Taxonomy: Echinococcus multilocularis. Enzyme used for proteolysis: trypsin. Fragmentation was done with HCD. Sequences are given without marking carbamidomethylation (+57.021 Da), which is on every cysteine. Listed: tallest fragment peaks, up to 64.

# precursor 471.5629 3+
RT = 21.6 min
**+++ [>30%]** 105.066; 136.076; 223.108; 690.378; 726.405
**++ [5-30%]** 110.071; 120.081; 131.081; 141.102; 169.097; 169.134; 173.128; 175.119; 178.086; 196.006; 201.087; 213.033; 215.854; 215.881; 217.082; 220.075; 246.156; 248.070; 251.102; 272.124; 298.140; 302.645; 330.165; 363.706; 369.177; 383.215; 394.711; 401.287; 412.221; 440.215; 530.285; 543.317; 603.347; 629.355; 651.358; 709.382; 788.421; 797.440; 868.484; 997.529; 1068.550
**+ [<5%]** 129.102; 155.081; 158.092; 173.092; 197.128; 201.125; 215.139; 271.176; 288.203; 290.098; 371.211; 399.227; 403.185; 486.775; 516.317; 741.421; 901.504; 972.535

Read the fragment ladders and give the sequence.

The precursor is at m/z 471.5629, its charge is 3+, and its neutral mass is 1411.667 Da.

With water plus a proton (19.018) as the starting point, the y ladder from the C-terminus reads:
y1 175.119: +156.101 = R
y2 246.156: +71.037 = A
y3 383.215: +137.059 = H
y4 530.285: +147.070 = F
y5 629.355: +99.070 = V
y6 726.405: +97.050 = P
y7 797.440: +71.035 = A
y8 868.484: +71.044 = A
y9 997.529: +129.045 = E
y10 1068.550: +71.021 = A
Delta mass, final y ion to intact peptide (MH+): 344.12 = a gap (residues unknown)

So far the sequence reads [344.12]AEAAPVFHAR, with masses in place of the unread parts.

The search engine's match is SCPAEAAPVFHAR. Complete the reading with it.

The gap of 344.12 is SC[+57.0215]P, calculated 344.115.
Whole peptide: calculated 1411.667 Da, measured 1411.667.

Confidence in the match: very high
Peak labels: 110.07 is imm H | 120.08 is imm F | 158.09 is y1-17 | 175.12 is y1 | 220.08 is a2 | 246.16 is y2 | 248.07 is b2 | 272.12 is int AEA | 298.14 is int PAE | 363.71 is y6^2 | 369.18 is int PAEA | 383.22 is y3 | 399.23 is y7^2 | 440.22 is int PAEAA | 530.29 is y4 | 629.36 is y5 | 709.38 is y6-17 | 726.41 is y6 | 797.44 is y7 | 868.48 is y8 | 997.53 is y9 | 1068.55 is y10
Probable co-eluting peptide: ISELALHYANKR/3 at m/z 472.27, with 201.13 is b2 | 330.17 is b3 | 651.36 is y5 | 788.42 is y6 | 901.50 is y7 | 972.54 is y8